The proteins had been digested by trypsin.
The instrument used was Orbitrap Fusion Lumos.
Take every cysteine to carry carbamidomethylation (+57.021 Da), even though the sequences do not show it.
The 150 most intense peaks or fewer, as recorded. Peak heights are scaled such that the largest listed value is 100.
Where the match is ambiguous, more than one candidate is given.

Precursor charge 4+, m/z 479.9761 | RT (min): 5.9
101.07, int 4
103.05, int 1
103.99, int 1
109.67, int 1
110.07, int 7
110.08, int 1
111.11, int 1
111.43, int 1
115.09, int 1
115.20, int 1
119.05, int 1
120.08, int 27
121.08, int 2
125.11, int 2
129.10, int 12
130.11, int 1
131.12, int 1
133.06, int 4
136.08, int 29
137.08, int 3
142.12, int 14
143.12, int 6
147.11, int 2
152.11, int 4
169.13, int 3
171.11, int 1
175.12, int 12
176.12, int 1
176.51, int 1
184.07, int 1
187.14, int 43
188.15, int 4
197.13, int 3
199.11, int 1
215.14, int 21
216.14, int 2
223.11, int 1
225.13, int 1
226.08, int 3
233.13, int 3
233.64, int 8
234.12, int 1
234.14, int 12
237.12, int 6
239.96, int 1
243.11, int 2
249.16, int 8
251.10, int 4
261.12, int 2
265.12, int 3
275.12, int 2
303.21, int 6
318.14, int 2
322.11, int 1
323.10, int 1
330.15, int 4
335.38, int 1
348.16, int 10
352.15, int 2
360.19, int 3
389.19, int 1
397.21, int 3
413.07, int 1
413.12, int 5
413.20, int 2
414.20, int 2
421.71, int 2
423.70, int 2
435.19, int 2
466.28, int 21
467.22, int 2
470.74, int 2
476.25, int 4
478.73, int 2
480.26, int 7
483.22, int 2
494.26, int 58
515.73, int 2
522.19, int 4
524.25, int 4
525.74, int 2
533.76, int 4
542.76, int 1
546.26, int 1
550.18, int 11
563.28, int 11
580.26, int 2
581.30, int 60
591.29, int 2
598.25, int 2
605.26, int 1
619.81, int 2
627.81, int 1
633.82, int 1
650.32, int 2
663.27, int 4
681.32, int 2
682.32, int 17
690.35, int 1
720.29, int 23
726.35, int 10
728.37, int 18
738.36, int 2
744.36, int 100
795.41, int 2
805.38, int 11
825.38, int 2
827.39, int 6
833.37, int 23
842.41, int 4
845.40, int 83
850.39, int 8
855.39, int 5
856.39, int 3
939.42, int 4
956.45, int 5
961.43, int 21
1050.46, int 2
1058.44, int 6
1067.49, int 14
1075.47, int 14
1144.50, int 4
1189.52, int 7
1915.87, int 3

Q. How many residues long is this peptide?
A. It has 15 residues.

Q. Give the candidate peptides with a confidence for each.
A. DCHHLGIQNNFDYKR
Chance of being right: 0.99

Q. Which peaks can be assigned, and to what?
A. 101.07: imm Q; 110.07: imm H; 120.08: imm F; 121.08: imm F iso1; 136.08: imm Y; 137.08: imm Y iso1; 175.12: y1+; 176.12: y1+ iso1; 225.13: y3-NH3++; 233.64: y3++; 303.21: y2+; 413.12: b3+; 413.20: y6-NH3++; 421.71: y6++; 466.28: y3+; 522.19: a4+; 533.76: y8-H2O++; 542.76: y8++; 550.18: b4+; 581.30: y4+; 627.81: y10++; 663.27: b5+; 720.29: b6+; 728.37: y5+; 805.38: a7+; 825.38: y6-NH3+; 833.37: b7+; 842.41: y6+; 939.42: y7-NH3+; 956.45: y7+; 961.43: b8+; 1058.44: b9-NH3+; 1067.49: y8-NH3+; 1075.47: b9+; 1189.52: b10+

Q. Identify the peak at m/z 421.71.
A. m/z: 421.71 | Ion: y6++ | Description: the last 6 residues (NFDYKR), charge 2+